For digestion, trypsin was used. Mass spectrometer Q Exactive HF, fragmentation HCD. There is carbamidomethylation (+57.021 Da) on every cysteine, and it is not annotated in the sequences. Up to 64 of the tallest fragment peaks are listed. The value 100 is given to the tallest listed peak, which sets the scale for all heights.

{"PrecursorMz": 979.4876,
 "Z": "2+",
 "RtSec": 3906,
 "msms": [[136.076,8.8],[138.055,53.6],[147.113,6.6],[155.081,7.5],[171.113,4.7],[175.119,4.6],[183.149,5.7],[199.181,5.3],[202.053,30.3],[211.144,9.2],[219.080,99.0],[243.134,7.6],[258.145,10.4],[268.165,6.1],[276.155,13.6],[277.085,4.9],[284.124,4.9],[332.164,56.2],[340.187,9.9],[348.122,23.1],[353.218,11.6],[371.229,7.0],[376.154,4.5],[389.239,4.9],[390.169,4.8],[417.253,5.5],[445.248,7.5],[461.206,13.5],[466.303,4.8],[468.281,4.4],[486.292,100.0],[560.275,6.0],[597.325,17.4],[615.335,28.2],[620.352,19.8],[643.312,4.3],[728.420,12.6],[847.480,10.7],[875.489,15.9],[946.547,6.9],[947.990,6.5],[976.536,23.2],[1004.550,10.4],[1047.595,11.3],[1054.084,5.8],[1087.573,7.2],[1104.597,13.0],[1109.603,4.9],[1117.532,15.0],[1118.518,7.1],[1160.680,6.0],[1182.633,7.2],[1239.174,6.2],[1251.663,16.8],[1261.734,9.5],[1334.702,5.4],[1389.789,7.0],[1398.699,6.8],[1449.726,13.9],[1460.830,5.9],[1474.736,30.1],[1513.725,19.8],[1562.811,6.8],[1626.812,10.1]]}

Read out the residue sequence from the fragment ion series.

Converting the precursor at m/z 979.4876 (2+) to neutral mass gives 1956.961 Da.

y ions read from the C-terminal end; the starting point is water plus a proton (19.018):
y1 147.113: +128.095 = K
y2 276.155: +129.042 = E
y3 389.239: +113.084 = L/I
y4 486.292: +97.053 = P
y5 615.335: +129.043 = E
y6 728.420: +113.085 = L/I
y7 875.489: +147.069 = F
y8 976.536: +101.047 = T
y9 1104.597: +128.061 = Q
y10 1251.663: +147.066 = F
y11 1398.699: +147.036 = M(+15.99)
y12 1513.725: +115.026 = D
y13 1626.812: +113.087 = L/I
The whole peptide (MH+) lies 331.16 above the last y ion, matching a gap (residues unknown)

We read the b series from the N-terminus, starting from a proton (1.007):
b2 219.080: +218.073 = possibly A + M(+15.99), or M + S (order not shown)
b3 332.164: +113.084 = L/I
b4 445.248: +113.084 = L/I
b5 560.275: +115.027 = D

Reading, N- to C-terminus: (218.073 Da)LLDM[+15.9949]FQTFLEPLEK (unresolved stretches are given as masses). L is written for L/I.

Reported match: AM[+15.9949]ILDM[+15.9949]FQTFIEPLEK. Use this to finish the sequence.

Gap 218.073 -> AM[+15.9949] (218.073)
The whole peptide comes to 1956.958 Da, against 1956.961 measured.

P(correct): 99%
Peak identities:
147.113,y1
155.081,b2-CH4SO
183.149,internal-PL-CO
211.144,internal-PL
219.080,b2
243.134,internal-IE
258.145,y2-H2O
268.165,b3-CH4SO
276.155,y2
332.164,b3
340.187,internal-IEP
371.229,y3-H2O
376.154,internal-LDM[+15.9949]
389.239,y3
417.253,a4
445.248,b4
468.281,y4-H2O
486.292,y4
560.275,b5
597.325,y5-H2O
615.335,y5
643.312,b6-CH4SO
728.420,y6
875.489,y7
976.536,y8
1087.573,y9-NH3
1104.597,y9
1251.663,y10
1334.702,y11-CH4SO
1398.699,y11
1449.726,y12-CH4SO
1513.725,y12
1562.811,y13-CH4SO
1626.812,y13